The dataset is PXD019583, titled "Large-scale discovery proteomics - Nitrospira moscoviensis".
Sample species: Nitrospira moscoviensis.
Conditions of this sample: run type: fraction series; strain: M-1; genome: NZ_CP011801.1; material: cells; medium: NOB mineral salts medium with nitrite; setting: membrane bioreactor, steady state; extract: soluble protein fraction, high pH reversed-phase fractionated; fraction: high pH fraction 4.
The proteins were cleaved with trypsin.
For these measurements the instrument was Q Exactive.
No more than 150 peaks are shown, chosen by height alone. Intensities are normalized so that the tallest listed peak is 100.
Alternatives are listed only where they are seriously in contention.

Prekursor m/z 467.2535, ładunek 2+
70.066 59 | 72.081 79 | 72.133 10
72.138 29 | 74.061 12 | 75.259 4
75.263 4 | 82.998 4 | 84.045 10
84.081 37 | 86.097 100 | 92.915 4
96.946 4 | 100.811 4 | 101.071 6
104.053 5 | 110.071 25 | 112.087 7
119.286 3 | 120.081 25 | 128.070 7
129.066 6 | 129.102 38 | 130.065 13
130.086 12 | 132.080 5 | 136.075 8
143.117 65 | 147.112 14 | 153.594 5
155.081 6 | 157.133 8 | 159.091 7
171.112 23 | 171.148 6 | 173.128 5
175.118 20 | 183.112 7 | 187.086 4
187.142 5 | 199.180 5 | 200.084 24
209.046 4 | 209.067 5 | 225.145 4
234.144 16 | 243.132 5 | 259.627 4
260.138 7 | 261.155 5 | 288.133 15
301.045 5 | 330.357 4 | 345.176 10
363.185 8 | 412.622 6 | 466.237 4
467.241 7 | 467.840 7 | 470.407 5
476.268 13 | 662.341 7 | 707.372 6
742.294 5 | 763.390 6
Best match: AVTWLESK [confident, 99%]
Modified residues: none
Calculated mass: 932.4967 Da
Share of listed intensity explained: 55%
Cleavages seen: 6 of 7
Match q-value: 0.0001
Protein: Squalene--hopene cyclase (shc, A0A0K2G895)
Residues: 592-599
Organism: Nitrospira moscoviensis
Neutral mass: 932.492 Da
Order taken from the database: A1-V2
Ions assigned:
immonium V 72.081
immonium T 74.061
immonium E-18 84.045
immonium K-17 84.081
immonium L/I 86.097
y1-18 129.102
y1-17 130.086
a2 143.117
y1 147.112
immonium W 159.091
b2 171.112
y2 234.144
internal-LE 243.132
internal-TW-28 260.138
internal-TW 288.133
y3-18 345.176
y3 363.185
y4 476.268
y5 662.341
y6 763.390